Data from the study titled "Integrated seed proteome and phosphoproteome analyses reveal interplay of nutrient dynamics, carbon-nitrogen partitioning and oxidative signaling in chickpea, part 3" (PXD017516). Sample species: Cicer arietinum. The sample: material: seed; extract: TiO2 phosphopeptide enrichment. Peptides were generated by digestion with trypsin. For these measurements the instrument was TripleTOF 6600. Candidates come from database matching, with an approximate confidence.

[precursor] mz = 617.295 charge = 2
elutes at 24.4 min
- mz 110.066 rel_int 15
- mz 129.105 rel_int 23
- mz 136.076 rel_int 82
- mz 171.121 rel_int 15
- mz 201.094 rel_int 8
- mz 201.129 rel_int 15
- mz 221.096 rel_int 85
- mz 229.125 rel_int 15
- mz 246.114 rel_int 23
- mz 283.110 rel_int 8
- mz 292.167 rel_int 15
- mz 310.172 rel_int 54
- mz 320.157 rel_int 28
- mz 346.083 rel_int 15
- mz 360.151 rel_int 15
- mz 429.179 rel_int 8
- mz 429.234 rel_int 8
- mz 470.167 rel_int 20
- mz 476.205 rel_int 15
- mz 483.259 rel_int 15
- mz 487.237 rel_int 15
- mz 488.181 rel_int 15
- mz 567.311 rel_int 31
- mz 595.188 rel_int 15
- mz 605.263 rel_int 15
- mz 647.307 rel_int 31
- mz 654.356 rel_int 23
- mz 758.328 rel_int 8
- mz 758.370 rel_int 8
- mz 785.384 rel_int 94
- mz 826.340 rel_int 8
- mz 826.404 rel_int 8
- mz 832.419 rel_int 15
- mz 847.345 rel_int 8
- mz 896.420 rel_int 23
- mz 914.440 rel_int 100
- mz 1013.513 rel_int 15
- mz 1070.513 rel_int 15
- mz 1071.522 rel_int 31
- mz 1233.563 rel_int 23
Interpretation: YGVEMSSAVYK
Certainty: very high, 99%
Chemical formula: C55H84N12O18S
Calculated mass: 1232.5747 Da
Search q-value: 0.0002
From protein: Lipoxygenase (LOC101491605, A0A3Q7YAD4)
Protein's organism: Cicer arietinum
Observed mass: 1232.575 Da
Residues whose order the peaks leave open: S7-V9, Y10-K11
Annotated peaks:
y2 310.17
y5 567.31
y6 654.36
y7 785.38
y8 914.44
y9 1013.51
y10 1070.51
b2 221.10
b3 320.16
y8-H2O 896.42
a3 292.17
Y immonium 136.08